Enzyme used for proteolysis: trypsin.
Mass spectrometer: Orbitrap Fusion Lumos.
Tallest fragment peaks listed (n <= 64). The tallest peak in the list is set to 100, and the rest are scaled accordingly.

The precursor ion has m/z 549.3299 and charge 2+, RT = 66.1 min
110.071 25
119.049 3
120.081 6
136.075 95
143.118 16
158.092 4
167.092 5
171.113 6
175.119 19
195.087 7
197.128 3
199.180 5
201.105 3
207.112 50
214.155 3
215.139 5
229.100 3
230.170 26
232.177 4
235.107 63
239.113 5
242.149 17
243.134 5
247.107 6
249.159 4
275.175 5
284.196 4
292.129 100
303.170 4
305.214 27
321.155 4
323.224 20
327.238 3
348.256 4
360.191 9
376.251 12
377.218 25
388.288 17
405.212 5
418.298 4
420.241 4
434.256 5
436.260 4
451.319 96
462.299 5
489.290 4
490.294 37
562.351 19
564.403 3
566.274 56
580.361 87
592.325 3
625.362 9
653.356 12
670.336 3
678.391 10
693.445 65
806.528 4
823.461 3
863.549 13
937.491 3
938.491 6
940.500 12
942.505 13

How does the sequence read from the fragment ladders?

The neutral mass of the precursor (m/z 549.3299, 2+) is 1096.645 Da.

With water plus a proton (19.018) as the starting point, the y ladder from the C-terminus reads:
y1 451.319: +432.301 = K(+304.21)
y2 580.361: +129.042 = E
y3 693.445: +113.084 = L/I
y4 806.528: +113.083 = L/I
y5 863.549: +57.021 = G
Delta (MH+ - last y): 234.10 = a gap consistent with A + Y, or F + S, or H + P

b series, read from the N-terminus, beginning at a proton (1.007):
b2 235.107: +234.100 = a gap consistent with A + Y, or F + S, or H + P
b3 292.129: +57.022 = G
b4 405.212: +113.083 = L/I
Subtracting water and the last b ion from MH+: 674.43 = residues left unassigned

These steps get as far as [234.100 Da]GLLEK[TMTpro], leaving the gaps open. L stands for leucine or isoleucine, which have the same mass.

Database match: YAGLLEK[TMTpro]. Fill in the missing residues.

- YA: calculated 234.100, observed 234.100
Total: 1096.645 Da calculated, 1096.645 Da from the precursor.

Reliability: 95%
Fragment matches:
451.319	y(1) +K[TMTpro]
580.361	y(2) +E
693.445	y(3) +L
806.528	y(4) +L
863.549	y(5) +G
235.107	b(2) +YA
292.129	b(3) +G
405.212	b(4) +L
562.351	y(2)-H2O
207.112	a(2)
377.218	a(4)
143.118	int. GL-CO
171.113	int. GL
215.139	int. LE-CO
242.149	int. AGL
243.134	int. LE
284.196	int. GLL
136.075	Imm-Y
305.214	whole tag